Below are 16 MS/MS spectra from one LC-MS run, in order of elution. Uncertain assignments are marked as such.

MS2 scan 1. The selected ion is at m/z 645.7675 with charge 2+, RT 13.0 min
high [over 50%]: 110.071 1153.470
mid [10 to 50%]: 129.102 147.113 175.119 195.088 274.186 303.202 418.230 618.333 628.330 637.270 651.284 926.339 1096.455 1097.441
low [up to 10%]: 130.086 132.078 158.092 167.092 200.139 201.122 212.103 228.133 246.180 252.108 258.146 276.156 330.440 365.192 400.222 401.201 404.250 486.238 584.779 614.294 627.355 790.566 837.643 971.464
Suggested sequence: HGGIC[Carbamidomethyl]DC[Propionamide]QSSR (prob. 0.70)
Measured neutral mass: 1289.520 Da
Matched peaks:
110.071: immonium H
158.092: y1-NH3
167.092: a2
175.119: y1
195.088: b2
228.133: internal GGI
252.108: b3
365.192: b4
651.284: y5
926.339: y7
1096.455: y9
1153.470: y10

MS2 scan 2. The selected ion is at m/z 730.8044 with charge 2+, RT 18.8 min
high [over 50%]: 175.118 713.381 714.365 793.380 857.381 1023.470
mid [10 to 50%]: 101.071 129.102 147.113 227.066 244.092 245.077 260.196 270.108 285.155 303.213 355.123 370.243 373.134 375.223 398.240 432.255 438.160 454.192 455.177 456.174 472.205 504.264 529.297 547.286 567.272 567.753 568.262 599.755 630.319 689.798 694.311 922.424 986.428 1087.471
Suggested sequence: EDQTEYM[Oxidation]DEKR isolated at M+1 (prob. 0.99)
Modified residues: oxidation on M7
Theoretical neutral mass: 1458.5933 Da
Measured neutral mass: 1459.594 Da (M+1 peak)
Matched peaks:
101.071: immonium Q
175.118: y1
227.066: b2-H2O
245.077: b2
303.213: y2
355.123: b3-H2O
373.134: b3
432.255: y3
456.174: b4-H2O
547.286: y4
599.755: y9-NH3++
630.319: y5-CH4SO
694.311: y5
793.380: y6-CH4SO
857.381: y6
922.424: y7-CH4SO
986.428: y7
1023.470: y8-CH4SO
1087.471: y8

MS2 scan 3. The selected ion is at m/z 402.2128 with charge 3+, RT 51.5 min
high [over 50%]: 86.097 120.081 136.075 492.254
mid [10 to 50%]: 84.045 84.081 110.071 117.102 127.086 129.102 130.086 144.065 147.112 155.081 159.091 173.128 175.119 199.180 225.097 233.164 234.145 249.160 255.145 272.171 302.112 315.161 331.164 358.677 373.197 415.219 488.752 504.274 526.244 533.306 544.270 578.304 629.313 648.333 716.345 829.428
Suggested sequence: VQFLSHGYPR isolated at M+1 (prob. 0.95)
Modified residues: none
Theoretical neutral mass: 1202.6196 Da
Measured neutral mass: 1203.617 Da (M+1 peak)
Matched peaks:
84.045: immonium Q-NH3
86.097: immonium L/I
110.071: immonium H
120.081: immonium F
136.075: immonium Y
175.119: y1
225.097: internal SH
255.145: y2-NH3
272.171: y2
315.161: y5++
358.677: y6++
415.219: y7++
488.752: y8++
492.254: y4
544.270: y9-NH3++
629.313: y5
716.345: y6
829.428: y7

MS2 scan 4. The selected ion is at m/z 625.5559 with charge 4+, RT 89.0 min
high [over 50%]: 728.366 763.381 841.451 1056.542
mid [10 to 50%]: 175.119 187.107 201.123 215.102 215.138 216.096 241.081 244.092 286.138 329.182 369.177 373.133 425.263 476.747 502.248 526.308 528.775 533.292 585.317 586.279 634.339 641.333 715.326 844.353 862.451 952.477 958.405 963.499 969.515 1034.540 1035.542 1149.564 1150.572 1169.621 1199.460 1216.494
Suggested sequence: KEAEQEENEEILSQLSDTHLR isolated at M+1 (prob. 0.99)
Modified residues: none
Theoretical neutral mass: 2497.1932 Da
Measured neutral mass: 2498.194 Da (M+1 peak)
Matched peaks:
175.119: y1
201.123: internal LS
216.096: internal SQ
244.092: internal EN
329.182: b3
373.133: internal EEN
425.263: y3
476.747: y8-NH3++
526.308: y4
528.775: y9++
585.317: y10++
586.279: b5
641.333: y5
715.326: b6
728.366: y6
841.451: y7
952.477: y8-NH3
958.405: b8
969.515: y8
1056.542: y9
1169.621: y10
1199.460: b10-NH3
1216.494: b10

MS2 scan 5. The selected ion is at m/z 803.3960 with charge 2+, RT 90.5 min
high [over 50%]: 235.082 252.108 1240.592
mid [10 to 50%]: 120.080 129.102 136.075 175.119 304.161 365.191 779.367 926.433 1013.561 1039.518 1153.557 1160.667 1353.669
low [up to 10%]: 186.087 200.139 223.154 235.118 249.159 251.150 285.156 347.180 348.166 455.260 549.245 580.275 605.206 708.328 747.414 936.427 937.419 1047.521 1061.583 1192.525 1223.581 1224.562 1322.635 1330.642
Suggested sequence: NHISNLFAGAFEER isolated at M+1 (prob. 0.99)
Modified residues: none
Theoretical neutral mass: 1603.7743 Da
Measured neutral mass: 1604.777 Da (M+1 peak)
Matched peaks:
120.080: immonium F
175.119: y1
223.154: internal HI-CO
235.082: b2-NH3
251.150: internal HI
252.108: b2
304.161: y2
347.180: b3-H2O
348.166: b3-NH3
365.191: b3
549.245: b5-NH3
580.275: y4
708.328: y6
779.367: y7
926.433: y8
1039.518: y9
1153.557: y10
1240.592: y11
1353.669: y12

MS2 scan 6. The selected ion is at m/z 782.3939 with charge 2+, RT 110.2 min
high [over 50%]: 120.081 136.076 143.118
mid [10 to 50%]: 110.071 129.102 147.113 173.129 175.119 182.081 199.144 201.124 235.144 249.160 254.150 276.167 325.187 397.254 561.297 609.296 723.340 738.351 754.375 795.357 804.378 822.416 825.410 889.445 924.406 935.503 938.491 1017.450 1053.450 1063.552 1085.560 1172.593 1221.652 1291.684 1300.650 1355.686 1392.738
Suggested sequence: YVQSFLASYIDTR isolated at M+1 (prob. 0.99)
Modified residues: none
Theoretical neutral mass: 1561.7777 Da
Measured neutral mass: 1562.773 Da (M+1 peak)
Matched peaks:
120.081: immonium F
136.076: immonium Y
175.119: y1
235.144: a2
276.167: y2
754.375: y6
825.410: y7
938.491: y8
1085.560: y9
1172.593: b10
1300.650: y11

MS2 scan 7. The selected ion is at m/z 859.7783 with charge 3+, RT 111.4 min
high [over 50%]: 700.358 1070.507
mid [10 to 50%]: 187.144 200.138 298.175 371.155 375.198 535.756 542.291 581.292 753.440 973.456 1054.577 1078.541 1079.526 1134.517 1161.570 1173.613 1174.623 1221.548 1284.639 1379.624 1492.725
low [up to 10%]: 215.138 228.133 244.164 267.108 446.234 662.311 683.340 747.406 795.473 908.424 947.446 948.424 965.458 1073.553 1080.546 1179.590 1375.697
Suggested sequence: KYDVSSPSTITITLPGTDPLDAER isolated at M+1 (prob. 0.90)
Modified residues: none
Theoretical neutral mass: 2575.3017 Da
Measured neutral mass: 2576.313 Da (M+1 peak)
Matched peaks:
187.144: internal TI-CO
215.138: internal TI
371.155: internal PGTD
375.198: y3
535.756: y10++
581.292: b11-H2O++
662.311: b6-H2O
683.340: y6-NH3
700.358: y6
947.446: b9-H2O
948.424: b9-NH3
965.458: b9
973.456: y9
1070.507: y10
1078.541: b10
1161.570: b11-H2O
1179.590: b11
1284.639: y12
1375.697: b13-H2O

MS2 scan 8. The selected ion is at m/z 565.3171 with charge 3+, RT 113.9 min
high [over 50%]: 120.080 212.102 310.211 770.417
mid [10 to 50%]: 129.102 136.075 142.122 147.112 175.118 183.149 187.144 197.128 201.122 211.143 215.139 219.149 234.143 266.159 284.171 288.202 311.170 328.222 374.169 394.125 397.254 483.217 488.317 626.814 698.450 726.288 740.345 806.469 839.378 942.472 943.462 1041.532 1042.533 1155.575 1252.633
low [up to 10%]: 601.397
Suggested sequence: IPAETAPLSDPISILR isolated at M+1 (prob. 0.80)
Measured neutral mass: 1692.929 Da (M+1 peak)
Matched peaks:
175.118: y1
183.149: a2
211.143: b2
288.202: y2
488.317: y4
601.397: y5
698.450: y6

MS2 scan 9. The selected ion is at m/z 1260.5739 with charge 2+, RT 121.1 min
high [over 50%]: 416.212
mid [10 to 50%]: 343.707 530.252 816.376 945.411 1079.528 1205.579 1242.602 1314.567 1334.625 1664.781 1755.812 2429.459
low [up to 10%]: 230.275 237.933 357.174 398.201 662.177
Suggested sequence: AVADC[Carbamidomethyl]FTEYKELFEGAGTNPGDK isolated at M+1 (prob. 0.90)
Modified residues: carbamidomethylation on C5
Theoretical neutral mass: 2518.1322 Da
Measured neutral mass: 2519.133 Da (M+1 peak)
Matched peaks:
357.174: b4
398.201: y4-H2O
416.212: y4
530.252: y5
816.376: y9
945.411: y10
1205.579: y12
1314.567: b11
1334.625: y13

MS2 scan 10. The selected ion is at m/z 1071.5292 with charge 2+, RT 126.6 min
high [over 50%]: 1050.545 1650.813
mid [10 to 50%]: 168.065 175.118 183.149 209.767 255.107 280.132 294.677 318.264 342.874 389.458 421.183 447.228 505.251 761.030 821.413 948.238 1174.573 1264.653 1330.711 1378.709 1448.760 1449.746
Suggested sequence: FIC[Carbamidomethyl]ASNANN[Deamidated]VLTEFINTGR (prob. 0.65); FIC[Carbamidomethyl]ASNANNVLTEFINTGR isolated at M+1 (prob. 0.10); FIC[Carbamidomethyl]ASNAN[Deamidated]NVLTEFINTGR (prob. 0.05)
Measured neutral mass: 2141.044 Da
Matched peaks under the best match:
175.118: y1
421.183: b3
447.228: y4
1050.545: y9
1264.653: y11
1378.709: y12
1449.746: y13
1650.813: y15

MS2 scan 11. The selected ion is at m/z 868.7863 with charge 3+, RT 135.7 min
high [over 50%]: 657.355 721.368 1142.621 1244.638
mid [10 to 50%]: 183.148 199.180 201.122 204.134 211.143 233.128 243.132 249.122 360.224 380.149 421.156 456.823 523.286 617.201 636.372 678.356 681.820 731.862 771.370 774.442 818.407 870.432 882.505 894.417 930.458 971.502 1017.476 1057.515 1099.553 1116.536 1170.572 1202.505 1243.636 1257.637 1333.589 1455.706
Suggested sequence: KLFGSDDNKELVDPYFVLTFAGK isolated at M+1 (prob. 0.85)
Modified residues: none
Theoretical neutral mass: 2602.3319 Da
Measured neutral mass: 2603.337 Da (M+1 peak)
Matched peaks:
204.134: y2
523.286: y5
636.372: y6
771.370: b14-NH3++
882.505: y8
1116.536: b10-H2O
1142.621: y10
1257.637: y11

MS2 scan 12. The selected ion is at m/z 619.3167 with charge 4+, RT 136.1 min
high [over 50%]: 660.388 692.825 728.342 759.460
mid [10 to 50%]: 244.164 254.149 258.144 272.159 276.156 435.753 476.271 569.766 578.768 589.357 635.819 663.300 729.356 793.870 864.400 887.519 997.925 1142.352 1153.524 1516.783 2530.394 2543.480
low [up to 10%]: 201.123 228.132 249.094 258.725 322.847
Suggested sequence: KPDRDEWGTALDAMQVALSLEK isolated at M+1 (prob. 0.90)
Modified residues: none
Theoretical neutral mass: 2472.2319 Da
Measured neutral mass: 2473.238 Da (M+1 peak)
Matched peaks:
201.123: internal LS
228.132: internal QV
254.149: internal ALS-H2O
258.144: y2-H2O
272.159: internal ALS
276.156: y2
435.753: y8-NH3++
476.271: y4
569.766: b10-H2O++
578.768: b10++
589.357: y5
660.388: y6
692.825: b12++
728.342: b13++
759.460: y7
793.870: b14++
887.519: y8

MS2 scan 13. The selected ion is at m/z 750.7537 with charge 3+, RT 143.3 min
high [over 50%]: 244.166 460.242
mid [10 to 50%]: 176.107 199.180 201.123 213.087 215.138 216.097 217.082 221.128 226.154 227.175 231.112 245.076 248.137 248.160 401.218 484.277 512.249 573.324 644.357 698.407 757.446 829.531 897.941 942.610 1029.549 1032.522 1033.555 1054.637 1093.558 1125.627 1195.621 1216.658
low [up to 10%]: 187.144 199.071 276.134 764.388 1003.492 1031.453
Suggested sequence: TKFPVDSSLGLAYLLALPDTK isolated at M+1 (prob. 0.90)
Modified residues: none
Theoretical neutral mass: 2248.2355 Da
Measured neutral mass: 2249.239 Da (M+1 peak)
Matched peaks:
248.160: y2
460.242: y4
573.324: y5
644.357: y6
757.446: y7
1216.658: b12

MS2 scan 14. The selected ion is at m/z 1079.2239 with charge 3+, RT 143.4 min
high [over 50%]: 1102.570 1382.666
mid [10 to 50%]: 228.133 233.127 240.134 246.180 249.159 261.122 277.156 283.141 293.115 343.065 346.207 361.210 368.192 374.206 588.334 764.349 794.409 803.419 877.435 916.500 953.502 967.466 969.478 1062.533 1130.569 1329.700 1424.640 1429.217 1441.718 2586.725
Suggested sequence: NAPYIFENIYLPAAQAQNLGELNTNIDVK isolated at M+2 (prob. 0.85)
Modified residues: none
Theoretical neutral mass: 3232.6404 Da
Measured neutral mass: 3234.650 Da (M+2 peak)
Matched peaks:
240.134: internal PAA
246.180: y2
283.141: b3
361.210: y3
368.192: internal PAAQ
374.206: internal PYI
588.334: y5
803.419: y7
916.500: y8
1062.533: b9
1102.570: y10
1329.700: y12

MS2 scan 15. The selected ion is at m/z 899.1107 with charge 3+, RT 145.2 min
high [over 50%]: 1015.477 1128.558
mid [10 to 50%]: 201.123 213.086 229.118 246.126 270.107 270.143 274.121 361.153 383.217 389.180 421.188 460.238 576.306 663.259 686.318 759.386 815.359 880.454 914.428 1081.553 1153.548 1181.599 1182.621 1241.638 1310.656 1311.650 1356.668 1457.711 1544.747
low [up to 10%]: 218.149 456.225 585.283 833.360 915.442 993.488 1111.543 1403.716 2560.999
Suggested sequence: SLC[Carbamidomethyl]LFLGPDFSTDIITVETSDHAR isolated at M+1 (prob. 0.99)
Modified residues: carbamidomethylation on C3
Theoretical neutral mass: 2693.3007 Da
Measured neutral mass: 2694.310 Da (M+1 peak)
Matched peaks:
201.123: b2
213.086: internal PD
229.118: internal DI
246.126: internal LC[Carbamidomethyl]-CO
270.107: internal GPD
274.121: internal LC[Carbamidomethyl]
361.153: b3
383.217: y3
421.188: internal C[Carbamidomethyl]LF
456.225: b4-H2O
663.259: internal PDFSTD
686.318: y6
815.359: y7
914.428: y8
1015.477: y9
1128.558: y10
1241.638: y11
1356.668: y12
1457.711: y13
1544.747: y14

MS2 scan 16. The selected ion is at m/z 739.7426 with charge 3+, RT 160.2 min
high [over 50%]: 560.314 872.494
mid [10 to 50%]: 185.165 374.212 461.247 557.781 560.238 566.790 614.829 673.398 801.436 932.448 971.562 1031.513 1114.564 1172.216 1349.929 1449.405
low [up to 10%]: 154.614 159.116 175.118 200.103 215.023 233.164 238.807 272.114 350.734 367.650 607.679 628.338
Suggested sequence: TPFLVNEMVTIVAQLVSGAAR isolated at M+1 (prob. 0.90)
Modified residues: none
Theoretical neutral mass: 2215.2035 Da
Measured neutral mass: 2216.206 Da (M+1 peak)
Matched peaks:
175.118: y1
200.103: internal AQ
374.212: y4
461.247: y5
560.314: y6
673.398: y7
872.494: y9
932.448: b8
971.562: y10
1031.513: b9
1114.564: b10-H2O

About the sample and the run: This sample is of Mytilus edulis origin. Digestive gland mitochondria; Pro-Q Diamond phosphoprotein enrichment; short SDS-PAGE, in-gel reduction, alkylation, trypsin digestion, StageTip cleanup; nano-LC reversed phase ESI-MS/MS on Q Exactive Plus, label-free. Recorded for this sample: material: digestive gland mitochondria; extract: phosphoprotein enrichment; treatment: hypoxia-reoxygenation (10 min anoxia, 15 min reoxygenation). Digestion protease: trypsin.